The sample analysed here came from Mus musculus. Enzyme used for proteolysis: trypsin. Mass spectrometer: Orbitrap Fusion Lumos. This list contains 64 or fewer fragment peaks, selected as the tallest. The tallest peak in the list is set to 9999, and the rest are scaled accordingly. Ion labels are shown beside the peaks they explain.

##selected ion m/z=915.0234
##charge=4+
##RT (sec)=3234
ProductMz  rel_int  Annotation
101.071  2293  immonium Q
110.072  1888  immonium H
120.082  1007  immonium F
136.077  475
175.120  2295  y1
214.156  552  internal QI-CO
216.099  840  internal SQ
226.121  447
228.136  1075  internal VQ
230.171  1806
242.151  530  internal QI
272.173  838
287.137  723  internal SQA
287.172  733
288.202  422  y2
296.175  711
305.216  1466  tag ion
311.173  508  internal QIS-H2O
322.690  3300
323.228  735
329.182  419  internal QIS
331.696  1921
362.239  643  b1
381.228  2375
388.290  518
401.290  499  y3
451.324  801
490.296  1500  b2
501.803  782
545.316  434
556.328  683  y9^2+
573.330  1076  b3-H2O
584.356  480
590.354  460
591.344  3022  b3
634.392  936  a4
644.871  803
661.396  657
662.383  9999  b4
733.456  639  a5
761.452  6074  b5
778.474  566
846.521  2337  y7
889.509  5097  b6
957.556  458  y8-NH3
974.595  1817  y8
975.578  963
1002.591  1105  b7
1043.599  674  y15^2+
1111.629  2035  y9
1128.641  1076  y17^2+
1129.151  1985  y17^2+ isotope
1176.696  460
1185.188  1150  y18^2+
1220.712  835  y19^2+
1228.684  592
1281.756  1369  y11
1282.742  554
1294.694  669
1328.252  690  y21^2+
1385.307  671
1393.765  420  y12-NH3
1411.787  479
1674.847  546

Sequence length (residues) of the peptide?
28 residues in total.

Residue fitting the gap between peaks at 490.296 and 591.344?
The difference is 101.048, which corresponds to threonine (T), residue mass 101.048.

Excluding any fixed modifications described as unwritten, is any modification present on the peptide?
Yes, list a TMTpro tag on the N-terminus and a TMTpro tag on K15.

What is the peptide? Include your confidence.
1) [+304.2071]-GQTAVQISQALGLNK[+304.2071]EEGIHQGFQLLLR, 99%

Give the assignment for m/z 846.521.
Ion: y7. m/z: 846.521. Corresponds to the last 7 residues (GFQLLLR), charge 1+.

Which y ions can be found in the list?
y1, y2, y3, y7, y8, y9, y11, y15, y17, y18, y19 and y21.

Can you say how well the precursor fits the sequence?
Since the calculated m/z is 915.0238, the error works out to -0.4 ppm.